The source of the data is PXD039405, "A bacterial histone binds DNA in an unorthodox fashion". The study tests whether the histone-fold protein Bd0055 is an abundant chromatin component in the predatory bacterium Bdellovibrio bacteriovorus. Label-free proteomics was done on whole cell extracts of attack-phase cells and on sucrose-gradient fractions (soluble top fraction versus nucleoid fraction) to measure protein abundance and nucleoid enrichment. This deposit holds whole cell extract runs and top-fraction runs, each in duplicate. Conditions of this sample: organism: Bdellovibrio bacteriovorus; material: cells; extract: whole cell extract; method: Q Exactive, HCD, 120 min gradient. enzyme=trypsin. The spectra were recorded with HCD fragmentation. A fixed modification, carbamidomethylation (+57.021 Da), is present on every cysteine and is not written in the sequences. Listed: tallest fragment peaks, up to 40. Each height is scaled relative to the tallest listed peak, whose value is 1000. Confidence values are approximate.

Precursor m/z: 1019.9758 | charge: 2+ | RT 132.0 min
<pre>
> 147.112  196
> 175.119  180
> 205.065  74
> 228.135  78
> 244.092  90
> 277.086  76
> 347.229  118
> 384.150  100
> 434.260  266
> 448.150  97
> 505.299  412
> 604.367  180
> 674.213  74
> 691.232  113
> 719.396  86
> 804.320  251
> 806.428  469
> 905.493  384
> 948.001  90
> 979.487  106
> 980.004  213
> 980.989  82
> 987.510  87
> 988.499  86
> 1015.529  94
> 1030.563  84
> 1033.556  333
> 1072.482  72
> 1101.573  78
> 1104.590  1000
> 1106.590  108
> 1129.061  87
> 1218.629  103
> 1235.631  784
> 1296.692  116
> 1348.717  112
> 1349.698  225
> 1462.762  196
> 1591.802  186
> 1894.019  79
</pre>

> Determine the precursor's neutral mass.
Subtract 1.00728 from the m/z and multiply the result by 2: 2037.937 Da.

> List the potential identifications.
DGAGM[Oxidation]ENLMAQVSDVASSLK
Estimated confidence: high

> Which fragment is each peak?
ion	m/z
y11	1104.590
y12	1235.631
y8	806.428
y5	505.299
y9	905.493
y10	1033.556
y4	434.260
b8	804.320
y14	1462.762
y1	147.112
y15	1591.802
y6	604.367
y3	347.229
b7	691.232
y13	1348.717
b5-64	384.150
b5	448.150
b3	244.092
y7	719.396
internal NL	228.135
internal M[Oxidation]E	277.086
b7-17	674.213
internal GM[Oxidation]	205.065

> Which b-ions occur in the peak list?
b3, b5, b7 and b8.

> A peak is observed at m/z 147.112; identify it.
The signal at m/z 147.112 corresponds to y1, namely the last residue (K), charge 1+.